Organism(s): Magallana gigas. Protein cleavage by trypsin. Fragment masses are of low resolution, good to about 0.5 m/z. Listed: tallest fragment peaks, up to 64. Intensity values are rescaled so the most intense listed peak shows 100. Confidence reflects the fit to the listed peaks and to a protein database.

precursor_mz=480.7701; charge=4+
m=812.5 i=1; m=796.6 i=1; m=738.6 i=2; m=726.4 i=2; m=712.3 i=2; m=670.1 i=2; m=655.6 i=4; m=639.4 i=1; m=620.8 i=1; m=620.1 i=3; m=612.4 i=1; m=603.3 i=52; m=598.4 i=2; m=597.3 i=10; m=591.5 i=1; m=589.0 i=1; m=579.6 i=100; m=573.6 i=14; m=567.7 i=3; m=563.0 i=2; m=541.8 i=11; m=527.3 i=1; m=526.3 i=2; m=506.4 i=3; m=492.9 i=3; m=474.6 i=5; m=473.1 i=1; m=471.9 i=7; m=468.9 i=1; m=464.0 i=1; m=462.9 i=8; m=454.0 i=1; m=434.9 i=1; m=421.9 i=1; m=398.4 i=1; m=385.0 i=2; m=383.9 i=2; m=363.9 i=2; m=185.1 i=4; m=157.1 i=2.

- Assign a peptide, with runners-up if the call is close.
  IAIFHDVISPTSIEHLK
Reliability: almost certain, 99%
Competing matches: -

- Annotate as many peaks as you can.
  579.6 y15³⁺
603.3 y16³⁺
573.6 y15-H2O³⁺
541.8 y14³⁺
462.9 y8²⁺
185.1 b2
506.4 y9²⁺
492.9 y13³⁺
563.0 y10²⁺
726.4 y6
363.9 y6²⁺
670.1 y12²⁺

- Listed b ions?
  b2.